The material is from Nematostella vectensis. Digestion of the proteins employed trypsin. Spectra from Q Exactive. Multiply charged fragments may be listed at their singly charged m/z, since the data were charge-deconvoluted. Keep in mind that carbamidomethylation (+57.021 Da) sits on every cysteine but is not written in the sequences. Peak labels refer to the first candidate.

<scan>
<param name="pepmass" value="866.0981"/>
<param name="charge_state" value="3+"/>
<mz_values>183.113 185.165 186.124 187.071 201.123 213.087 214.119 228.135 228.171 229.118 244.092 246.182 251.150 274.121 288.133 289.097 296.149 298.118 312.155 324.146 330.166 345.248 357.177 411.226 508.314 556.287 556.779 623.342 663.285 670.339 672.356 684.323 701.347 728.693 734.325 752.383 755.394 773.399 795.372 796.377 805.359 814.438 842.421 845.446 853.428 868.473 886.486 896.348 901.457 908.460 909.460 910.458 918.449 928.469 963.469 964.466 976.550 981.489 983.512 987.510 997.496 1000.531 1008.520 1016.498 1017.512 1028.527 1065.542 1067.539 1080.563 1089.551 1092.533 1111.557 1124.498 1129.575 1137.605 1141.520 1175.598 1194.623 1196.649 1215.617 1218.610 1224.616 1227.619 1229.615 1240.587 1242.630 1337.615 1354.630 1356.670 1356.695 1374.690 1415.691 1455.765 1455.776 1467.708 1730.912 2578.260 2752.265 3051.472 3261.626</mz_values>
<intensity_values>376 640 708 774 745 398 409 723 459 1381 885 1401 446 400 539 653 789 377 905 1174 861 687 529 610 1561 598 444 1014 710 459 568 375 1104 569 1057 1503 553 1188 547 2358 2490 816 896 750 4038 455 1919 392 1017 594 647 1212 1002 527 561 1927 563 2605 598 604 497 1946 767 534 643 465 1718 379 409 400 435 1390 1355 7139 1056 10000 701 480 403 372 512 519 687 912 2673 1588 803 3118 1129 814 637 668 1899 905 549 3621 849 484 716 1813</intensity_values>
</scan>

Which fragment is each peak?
[(246.182, "y2"), (345.248, "y3"), (508.314, "y4"), (623.342, "y5"), (752.383, "y6"), (853.428, "y7"), (981.489, "y8"), (1141.520, "y9"), (1240.587, "y10"), (1354.630, "y11"), (1467.708, "y12"), (229.118, "b2"), (330.166, "b3"), (672.356, "b6"), (773.399, "b7"), (886.486, "b8"), (1000.531, "b9"), (1129.575, "b10"), (1356.695, "b12"), (1455.765, "b13"), (228.171, "y2-18"), (963.469, "y8-18"), (964.466, "y8-17"), (1124.498, "y9-17"), (1337.615, "y11-17"), (312.155, "b3-18"), (411.226, "b4-18"), (755.394, "b7-18"), (868.473, "b8-18"), (983.512, "b9-17"), (1111.557, "b10-18"), (556.287, "b10-18^2"), (556.779, "b10-17^2"), (670.339, "b12-17^2"), (201.123, "a2"), (186.124, "int. NV-28"), (214.119, "int. NV"), (228.135, "int. LN"), (244.092, "int. NE"), (289.097, "int. CQ"), (357.177, "int. LNE")]

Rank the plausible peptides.
1. IDTVKDTLNELNVCQTEDYVVK, 0.99

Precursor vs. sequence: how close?
Theory gives m/z 866.0985; the error is then -0.5 ppm.

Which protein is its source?
FK506-binding protein 15-like domain-containing protein (NEMVEDRAFT_v1g245849, A7SKD8), residues 431 to 452.

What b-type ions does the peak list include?
b2, b3, b6, b7, b8, b9, b10, b12 and b13.